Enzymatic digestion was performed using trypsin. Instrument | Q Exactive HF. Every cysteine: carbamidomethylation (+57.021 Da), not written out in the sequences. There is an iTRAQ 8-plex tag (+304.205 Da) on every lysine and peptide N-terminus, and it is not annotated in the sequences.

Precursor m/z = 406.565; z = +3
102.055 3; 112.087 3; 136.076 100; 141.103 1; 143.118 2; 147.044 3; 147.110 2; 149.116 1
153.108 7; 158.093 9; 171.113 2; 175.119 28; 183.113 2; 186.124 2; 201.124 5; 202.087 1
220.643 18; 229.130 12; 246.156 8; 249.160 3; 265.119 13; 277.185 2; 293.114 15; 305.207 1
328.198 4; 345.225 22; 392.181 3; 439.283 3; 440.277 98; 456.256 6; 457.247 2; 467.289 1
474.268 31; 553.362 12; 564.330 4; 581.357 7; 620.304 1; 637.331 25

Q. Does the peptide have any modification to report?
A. No modifications to list.

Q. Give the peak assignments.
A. [(175.12, "y1 +R"), (246.16, "y2 +A"), (345.23, "y3 +V"), (474.27, "y4 +E"), (637.33, "y5 +Y"), (581.36, "b2 +YL"), (158.09, "y1-NH3"), (229.13, "y2-NH3"), (328.20, "y3-NH3"), (456.26, "y4-H2O"), (620.30, "y5-NH3"), (440.28, "a1"), (553.36, "a2"), (143.12, "internal-VA-CO"), (171.11, "internal-VA"), (265.12, "internal-YE-CO"), (293.11, "internal-YE"), (392.18, "internal-YEV"), (102.06, "imm E"), (112.09, "imm R-NH3"), (136.08, "imm Y")]

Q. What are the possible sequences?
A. YLYEVAR
Assignment confidence: very high